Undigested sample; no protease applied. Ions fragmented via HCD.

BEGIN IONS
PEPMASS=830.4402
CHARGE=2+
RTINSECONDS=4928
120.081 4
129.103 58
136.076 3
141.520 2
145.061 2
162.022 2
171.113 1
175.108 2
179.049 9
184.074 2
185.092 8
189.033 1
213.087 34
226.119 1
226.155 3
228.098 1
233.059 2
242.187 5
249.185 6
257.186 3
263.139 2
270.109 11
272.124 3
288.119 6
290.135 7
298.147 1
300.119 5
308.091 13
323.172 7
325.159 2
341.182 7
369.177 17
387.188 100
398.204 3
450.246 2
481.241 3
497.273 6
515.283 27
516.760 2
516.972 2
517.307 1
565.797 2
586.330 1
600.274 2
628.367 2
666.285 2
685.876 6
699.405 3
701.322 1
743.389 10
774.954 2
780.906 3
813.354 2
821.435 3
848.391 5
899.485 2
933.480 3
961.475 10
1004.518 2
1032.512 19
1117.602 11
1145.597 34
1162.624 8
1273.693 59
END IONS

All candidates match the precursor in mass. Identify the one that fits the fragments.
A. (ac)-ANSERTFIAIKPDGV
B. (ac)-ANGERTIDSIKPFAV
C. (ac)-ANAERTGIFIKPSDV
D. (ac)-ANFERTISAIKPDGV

Answer: A

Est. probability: 99%
Labelled peaks: 175.108 [y2], 290.135 [y3], 387.188 [y4], 515.283 [y5], 628.367 [y6], 699.405 [y7], 228.098 [b2], 600.274 [b5], 701.322 [b6], 848.391 [b7], 961.475 [b8], 481.241 [b8²⁺], 1032.512 [b9], 516.760 [b9²⁺], 1145.597 [b10], 1273.693 [b11], 685.876 [b12²⁺], 743.389 [b13²⁺], 272.124 [y3-H2O], 369.177 [y4-H2O], 497.273 [y5-H2O], 933.480 [a8], 1004.518 [a9], 1117.602 [a10], 821.435 [parent-H2O²⁺], 185.092 [internal PD-CO], 213.087 [internal PD], 226.155 [internal KP], 242.187 [internal IK], 270.109 [internal PDG], 341.182 [internal KPD], 398.204 [internal KPDG], 120.081 [immonium F]